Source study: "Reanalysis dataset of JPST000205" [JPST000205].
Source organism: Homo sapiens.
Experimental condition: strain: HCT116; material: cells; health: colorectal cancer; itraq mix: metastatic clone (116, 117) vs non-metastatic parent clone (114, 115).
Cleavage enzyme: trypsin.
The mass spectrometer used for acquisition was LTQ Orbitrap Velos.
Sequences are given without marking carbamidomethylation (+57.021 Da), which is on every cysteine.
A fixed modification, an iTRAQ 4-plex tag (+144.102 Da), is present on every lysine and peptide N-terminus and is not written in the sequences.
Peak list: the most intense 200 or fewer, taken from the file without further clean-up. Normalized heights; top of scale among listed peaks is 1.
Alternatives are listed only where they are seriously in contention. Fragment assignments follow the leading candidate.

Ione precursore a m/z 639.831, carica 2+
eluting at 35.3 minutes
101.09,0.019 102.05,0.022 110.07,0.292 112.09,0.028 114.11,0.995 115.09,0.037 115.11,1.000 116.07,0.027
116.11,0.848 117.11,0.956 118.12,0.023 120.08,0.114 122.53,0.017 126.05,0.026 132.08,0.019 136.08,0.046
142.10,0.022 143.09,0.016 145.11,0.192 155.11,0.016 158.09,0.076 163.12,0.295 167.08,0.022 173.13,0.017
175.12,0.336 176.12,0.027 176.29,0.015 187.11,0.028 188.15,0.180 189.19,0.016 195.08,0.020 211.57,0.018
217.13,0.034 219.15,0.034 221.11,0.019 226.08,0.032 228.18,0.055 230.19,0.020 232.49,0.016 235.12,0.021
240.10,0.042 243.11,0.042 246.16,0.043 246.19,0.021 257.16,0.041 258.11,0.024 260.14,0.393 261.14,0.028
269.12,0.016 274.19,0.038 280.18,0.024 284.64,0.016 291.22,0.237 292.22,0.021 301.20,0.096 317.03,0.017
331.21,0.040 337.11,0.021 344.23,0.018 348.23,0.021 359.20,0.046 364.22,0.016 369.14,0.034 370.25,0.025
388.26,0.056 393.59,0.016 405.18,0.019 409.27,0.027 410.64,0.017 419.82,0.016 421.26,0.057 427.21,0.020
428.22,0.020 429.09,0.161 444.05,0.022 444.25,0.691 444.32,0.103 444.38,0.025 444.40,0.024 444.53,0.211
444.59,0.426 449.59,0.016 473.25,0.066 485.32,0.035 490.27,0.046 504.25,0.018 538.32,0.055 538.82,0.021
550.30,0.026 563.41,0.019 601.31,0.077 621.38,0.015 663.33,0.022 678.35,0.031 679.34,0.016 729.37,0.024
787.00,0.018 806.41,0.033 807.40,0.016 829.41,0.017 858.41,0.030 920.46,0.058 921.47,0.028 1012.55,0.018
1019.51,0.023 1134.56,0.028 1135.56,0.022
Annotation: 175.12 (y1 +R) | 274.19 (y2 +V) | 421.26 (y3 +F) | 550.30 (y4 +E) | 678.35 (y5 +Q) | 806.41 (y6 +Q) | 920.46 (y7 +N) | 1019.51 (y8 +V) | 260.14 (b1 +D) | 359.20 (b2 +V) | 473.25 (b3 +N) | 601.31 (b4 +Q) | 729.37 (b5 +Q) | 858.41 (b6 +E) | 158.09 (y1-NH3) | 257.16 (y2-NH3) | 331.21 (a2) | 504.25 (internal-QEFV) | 102.05 (imm(E)) | 112.09 (imm(R-NH3)) | 120.08 (imm(F)) | 145.11 (tag ion) | 114.11 (tag reporter) | 115.11 (tag reporter) | 116.11 (tag reporter) | 117.11 (tag reporter) | 118.12 (tag reporter iso1) | 176.12 (y1 iso1) | 261.14 (b1 iso1) | 807.40 (y6 iso1) | 921.47 (y7 iso1)
Possible sequences:
* DVNQQEFVR (prob. 0.99)
PTMs: only the fixed ones
Share of listed intensity explained: 57%
Bonds covered: 8 of 8
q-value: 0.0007
Source protein: Small ribosomal subunit protein eS19 (RPS19, P39019)
Protein positions: 8-16
Taxon: Homo sapiens
Neutral mass: 1277.647 Da